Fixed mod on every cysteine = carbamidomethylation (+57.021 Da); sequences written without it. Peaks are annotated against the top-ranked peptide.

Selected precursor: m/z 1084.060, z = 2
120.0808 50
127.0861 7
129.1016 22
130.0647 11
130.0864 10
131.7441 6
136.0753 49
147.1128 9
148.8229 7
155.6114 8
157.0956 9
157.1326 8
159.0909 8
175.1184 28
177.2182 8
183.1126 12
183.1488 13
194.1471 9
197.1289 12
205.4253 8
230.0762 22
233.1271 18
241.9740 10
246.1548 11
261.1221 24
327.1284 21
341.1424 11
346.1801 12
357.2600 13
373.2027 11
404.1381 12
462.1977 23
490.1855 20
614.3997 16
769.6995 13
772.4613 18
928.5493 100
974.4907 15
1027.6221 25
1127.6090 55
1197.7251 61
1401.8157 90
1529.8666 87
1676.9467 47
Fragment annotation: 928.5493 = y10 | 1401.8157 = y15 | 1529.8666 = y17 | 1197.7251 = y13 | 120.0808 = imm(F) | 136.0753 = imm(Y) | 1676.9467 = y18 | 175.1184 = y1 | 1027.6221 = y11 | 261.1221 = PY internal | 462.1977 = a4 | 230.0762 = b2 | 129.1016 = VG-CO internal | 327.1284 = b3 | 490.1855 = b4 | 772.4613 = y8 | 233.1271 = PY-CO internal | 614.3997 = y6 | 246.1548 = y2 | 157.0956 = VG internal
Possible sequences:
- DNPYFGAGFGLVGVGTALALAR isolated at M+1 (prob. 0.90)
Monoisotopic mass: 2165.1269 Da; Cleavages seen: 12 of 21; Source protein: Mitochondrial chaperone BCS1 (BCS1L, Q9Y276); Residues: 12-33; Precursor neutral mass: 2166.105 Da (M+1 peak)

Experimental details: Material from Homo sapiens was analysed. Experimental condition: run type: fraction series; strain: HEK293; material: cells; dose: 1 mg peptide; fraction: 03. Digest: trypsin. Dissociation method: HCD.